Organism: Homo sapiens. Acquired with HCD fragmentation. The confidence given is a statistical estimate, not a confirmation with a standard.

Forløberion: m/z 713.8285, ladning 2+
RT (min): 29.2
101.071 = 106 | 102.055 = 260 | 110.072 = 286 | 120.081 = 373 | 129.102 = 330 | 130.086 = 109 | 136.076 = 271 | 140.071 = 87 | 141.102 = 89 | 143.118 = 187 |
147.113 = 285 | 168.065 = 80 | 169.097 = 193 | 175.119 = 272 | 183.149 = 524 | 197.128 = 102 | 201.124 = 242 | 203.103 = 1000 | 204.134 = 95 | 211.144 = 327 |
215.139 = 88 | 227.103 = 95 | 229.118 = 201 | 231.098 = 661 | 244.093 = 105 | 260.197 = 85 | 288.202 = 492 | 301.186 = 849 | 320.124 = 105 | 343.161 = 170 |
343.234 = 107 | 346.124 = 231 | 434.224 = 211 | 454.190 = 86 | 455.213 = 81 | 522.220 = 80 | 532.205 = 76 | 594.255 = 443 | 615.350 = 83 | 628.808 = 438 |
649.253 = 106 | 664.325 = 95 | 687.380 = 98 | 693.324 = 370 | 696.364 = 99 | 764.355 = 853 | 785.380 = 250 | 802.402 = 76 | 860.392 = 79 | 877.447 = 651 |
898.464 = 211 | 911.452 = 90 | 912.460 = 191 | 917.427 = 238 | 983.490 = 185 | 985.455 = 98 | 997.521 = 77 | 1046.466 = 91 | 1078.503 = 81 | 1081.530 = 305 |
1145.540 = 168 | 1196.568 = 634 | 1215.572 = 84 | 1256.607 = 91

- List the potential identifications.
  TEDGFLAVC(+57.02)SEAK, 99%

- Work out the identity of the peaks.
  102.055 [imm. E], 120.081 [imm. F], 129.102 [y(1)-H2O], 130.086 [y(1)-NH3], 147.113 [y(1)], 201.124 [y(2)-NH3], 203.103 [a(2)], 231.098 [b(2)], 320.124 [internal DGF], 346.124 [b(3)], 434.224 [y(4)], 532.205 [b(5)-H2O], 594.255 [y(5)], 693.324 [y(6)], 764.355 [y(7)], 877.447 [y(8)], 1081.530 [y(10)], 1196.568 [y(11)]

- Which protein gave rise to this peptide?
  Asparagine synthetase [glutamine-hydrolyzing] (ASNS, P08243), residues 150 to 162.

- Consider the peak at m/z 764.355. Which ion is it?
  m/z 764.355 represents y(7), namely the last 7 residues (AVCSEAK), charge 1+.